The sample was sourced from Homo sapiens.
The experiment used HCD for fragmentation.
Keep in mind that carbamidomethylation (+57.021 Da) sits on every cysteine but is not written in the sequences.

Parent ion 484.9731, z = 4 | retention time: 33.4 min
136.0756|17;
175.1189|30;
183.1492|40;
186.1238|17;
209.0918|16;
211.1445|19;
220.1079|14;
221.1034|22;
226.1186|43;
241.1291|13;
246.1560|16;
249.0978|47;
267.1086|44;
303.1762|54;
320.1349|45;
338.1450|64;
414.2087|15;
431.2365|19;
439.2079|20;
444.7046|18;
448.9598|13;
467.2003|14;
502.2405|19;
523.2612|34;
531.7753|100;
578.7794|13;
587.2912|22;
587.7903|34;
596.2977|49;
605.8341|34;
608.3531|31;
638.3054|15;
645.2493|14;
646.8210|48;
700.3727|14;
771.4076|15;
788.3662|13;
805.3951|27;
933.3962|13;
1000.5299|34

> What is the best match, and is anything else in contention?
- EHAFCTETRPYNQGAR (0.99)

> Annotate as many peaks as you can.
y1 (175.1189), y2 (246.1560), y3 (303.1762), y4 (431.2365), y7 (805.3951), y9++ (531.7753), y10++ (596.2977), y11++ (646.8210), b2 (267.1086), b3 (338.1450), b5 (645.2493), y4-NH3 (414.2087), y7-NH3 (788.3662), y9-NH3++ (523.2612), y10-H2O++ (587.2912), y11-NH3++ (638.3054), b2-H2O (249.0978), b3-H2O (320.1349), b4-H2O (467.2003), Imm-Y (136.0756)

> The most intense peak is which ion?
Assignment for m/z 531.7753: y9++, i.e. the last 9 residues (TRPYNQGAR), charge 2+.